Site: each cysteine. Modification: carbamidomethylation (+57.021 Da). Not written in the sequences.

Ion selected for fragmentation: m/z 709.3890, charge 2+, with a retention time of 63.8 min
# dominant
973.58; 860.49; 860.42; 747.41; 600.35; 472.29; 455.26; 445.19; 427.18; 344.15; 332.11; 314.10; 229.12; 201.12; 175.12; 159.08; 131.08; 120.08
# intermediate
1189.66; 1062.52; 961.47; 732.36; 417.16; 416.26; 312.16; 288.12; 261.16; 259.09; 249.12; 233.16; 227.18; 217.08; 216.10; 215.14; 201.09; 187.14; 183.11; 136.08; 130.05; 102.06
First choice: IDDTILFQPLSR
Assignment confidence: very high
Also possible: none
Modified residues: none | Precursor mass error: +1.5 ppm | Bonds covered: 8 of 11 | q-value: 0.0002 | Protein: Chaperone protein ClpB 2 (clpB2, O34209) | Location: 770-781 | Species: Synechococcus elongatus | Neutral mass: 1416.763 Da
Fragment ions:
y7 860.49
y6 747.41
immonium F 120.08
y4 472.29
b4-H2O 427.18
y1 175.12
b4 445.19
b2 229.12
int(DDT-H2O) 314.10
int(DDT) 332.11
y5 600.35
y8 973.58
a2 201.12
y4-NH3 455.26
b3 344.15
int(TI) 215.14
y10 1189.66
int(DT) 217.08
int(IL) 227.18
int(TI-CO) 187.14
int(LF-CO) 233.16
int(LF) 261.16

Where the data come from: Source species: Synechococcus elongatus PCC 7942 = FACHB-805. Sample details: strain: PCC 7942; material: isolated thylakoid membranes; genotype: wild type; medium: BG11; treatment: growth light (40 µmol photons m-2 s-1); time: 14 days. enzyme=trypsin. Mass spectrometer: Q Exactive.